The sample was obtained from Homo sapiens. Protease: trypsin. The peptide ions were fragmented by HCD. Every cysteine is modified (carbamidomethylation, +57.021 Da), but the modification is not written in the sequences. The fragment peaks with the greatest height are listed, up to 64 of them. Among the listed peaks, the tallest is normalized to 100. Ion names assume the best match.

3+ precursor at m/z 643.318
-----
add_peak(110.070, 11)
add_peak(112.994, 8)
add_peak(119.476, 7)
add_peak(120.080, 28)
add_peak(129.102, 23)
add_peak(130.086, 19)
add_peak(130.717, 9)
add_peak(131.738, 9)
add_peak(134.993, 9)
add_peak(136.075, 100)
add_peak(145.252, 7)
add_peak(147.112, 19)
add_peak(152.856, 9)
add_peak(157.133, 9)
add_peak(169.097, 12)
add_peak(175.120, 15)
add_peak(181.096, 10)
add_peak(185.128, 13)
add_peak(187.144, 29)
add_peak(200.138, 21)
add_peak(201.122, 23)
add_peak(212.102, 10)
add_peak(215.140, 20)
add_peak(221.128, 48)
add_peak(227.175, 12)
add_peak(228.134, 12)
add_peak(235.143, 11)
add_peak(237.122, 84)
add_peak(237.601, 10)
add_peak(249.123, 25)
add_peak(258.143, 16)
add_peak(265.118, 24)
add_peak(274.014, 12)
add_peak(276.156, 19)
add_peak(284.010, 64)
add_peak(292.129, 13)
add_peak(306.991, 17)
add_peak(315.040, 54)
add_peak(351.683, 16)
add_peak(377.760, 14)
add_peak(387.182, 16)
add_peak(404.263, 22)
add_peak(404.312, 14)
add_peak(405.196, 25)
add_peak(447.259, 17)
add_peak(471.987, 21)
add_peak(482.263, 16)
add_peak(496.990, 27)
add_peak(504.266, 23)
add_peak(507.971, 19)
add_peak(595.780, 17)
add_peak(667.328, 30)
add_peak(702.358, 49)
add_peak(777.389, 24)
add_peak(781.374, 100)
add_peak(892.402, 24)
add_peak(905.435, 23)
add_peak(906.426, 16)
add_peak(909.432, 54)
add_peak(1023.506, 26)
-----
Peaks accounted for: 129.102 y1-H2O, 130.086 y1-NH3, 136.075 immonium Y, 147.112 y1, 187.144 a2, 215.140 b2, 258.143 y2-H2O, 276.156 y2, 387.182 y3-H2O, 405.196 y3, 504.266 y4, 667.328 y5, 781.374 y6, 892.402 y7-NH3, 905.435 b8, 909.432 y7
Proposed sequence: LTYQDAVNLQNYVEEK selected as M+1
Assignment confidence: fairly high
Could also be: none
Formula: C85H131N21O30
Theoretical neutral mass: 1925.9371 Da
Intensity explained: 38%
Protein: E3 ubiquitin-protein ligase UBR5 (UBR5, O95071)
Protein positions: 1819-1834
Taxon: Homo sapiens
Observed mass: 1926.932 Da (M+1 peak)
Stretches of unproven order: L1-T2, Y3-N8